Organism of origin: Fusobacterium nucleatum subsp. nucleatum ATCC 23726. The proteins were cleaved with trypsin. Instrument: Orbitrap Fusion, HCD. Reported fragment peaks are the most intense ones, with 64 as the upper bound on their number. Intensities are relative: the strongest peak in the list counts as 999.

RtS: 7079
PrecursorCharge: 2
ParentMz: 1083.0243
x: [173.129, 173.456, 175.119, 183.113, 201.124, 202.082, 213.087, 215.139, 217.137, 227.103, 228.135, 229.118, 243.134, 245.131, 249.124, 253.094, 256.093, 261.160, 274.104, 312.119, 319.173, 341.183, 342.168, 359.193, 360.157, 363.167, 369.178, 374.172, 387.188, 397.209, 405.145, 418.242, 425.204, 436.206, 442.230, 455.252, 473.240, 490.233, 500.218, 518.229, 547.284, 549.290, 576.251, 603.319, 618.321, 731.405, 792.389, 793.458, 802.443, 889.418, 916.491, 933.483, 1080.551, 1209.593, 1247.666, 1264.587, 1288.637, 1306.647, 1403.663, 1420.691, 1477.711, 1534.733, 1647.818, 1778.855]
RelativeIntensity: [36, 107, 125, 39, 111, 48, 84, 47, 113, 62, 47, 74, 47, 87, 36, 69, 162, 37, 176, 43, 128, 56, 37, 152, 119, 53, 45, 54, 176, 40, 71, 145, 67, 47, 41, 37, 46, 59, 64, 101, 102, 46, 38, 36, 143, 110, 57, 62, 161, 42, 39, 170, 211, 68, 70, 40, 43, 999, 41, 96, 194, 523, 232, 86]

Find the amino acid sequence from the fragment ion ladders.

Precursor m/z = 1083.0243, charge = 2+, neutral mass = 2164.034 Da.

y series, read from the C-terminus, starting from water plus a proton (19.018):
y1 175.119: +156.101 = R
y3 319.173: +144.054 = a gap (could be G + S, in either order)
y4 418.242: +99.069 = V
y5 547.284: +129.042 = E
y6 618.321: +71.037 = A
y7 731.405: +113.084 = L/I
y8 802.443: +71.038 = A
y9 933.483: +131.040 = M
y10 1080.551: +147.068 = F
y11 1209.593: +129.042 = E
y12 1306.647: +97.054 = P
y13 1420.691: +114.044 = N
y14 1477.711: +57.020 = G
y15 1534.733: +57.022 = G
y16 1647.818: +113.085 = L/I
y17 1778.855: +131.037 = M
What remains between the final y ion and the whole peptide (MH+)? 386.19 = an open gap

Starting from a proton (1.007), the b series reads from the N-terminus:
b? 274.104: +273.097 = a gap (could be C(+57.02) + L/I, or S + W, in either order)
b? 387.188: +113.084 = L/I
b? 518.229: +131.041 = M

These steps get as far as <273.097>LMLGGNPEFMALAEV<144.054>R, leaving the gaps open. Each L may be isoleucine.

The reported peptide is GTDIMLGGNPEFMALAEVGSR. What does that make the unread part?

The gap of 273.097 is GTD, calculated 273.096.
The gap of 144.054 is GS, calculated 144.053.
Peptide mass: 2164.029 Da (calculated).

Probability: 99%
Fragment annotation: 175.119 is y1; 319.173 is y3; 418.242 is y4; 547.284 is y5; 618.321 is y6; 731.405 is y7; 802.443 is y8; 933.483 is y9; 1080.551 is y10; 1209.593 is y11; 1306.647 is y12; 1420.691 is y13; 1477.711 is y14; 1534.733 is y15; 1647.818 is y16; 1778.855 is y17; 274.104 is b3; 387.188 is b4; 518.229 is b5; 1288.637 is y12-H2O; 1403.663 is y13-NH3; 256.093 is b3-H2O; 369.178 is b4-H2O; 500.218 is b5-H2O; 359.193 is a4; 490.233 is a5; 201.124 is int. DI-CO; 217.137 is int. IM-CO; 227.103 is int. PE; 228.135 is int. LGG; 229.118 is int. DI; 245.131 is int. IM; 360.157 is int. DIM; 374.172 is int. PEF; 473.240 is int. DIML; 576.251 is int. PEFMA
Likely interfering peptide: SNPDFIILSGVNDGWLDSSK/2 at m/z 1082.53, with 202.082 is b2; 436.206 is y4; 549.290 is y5; 792.389 is y7; 1264.587 is y12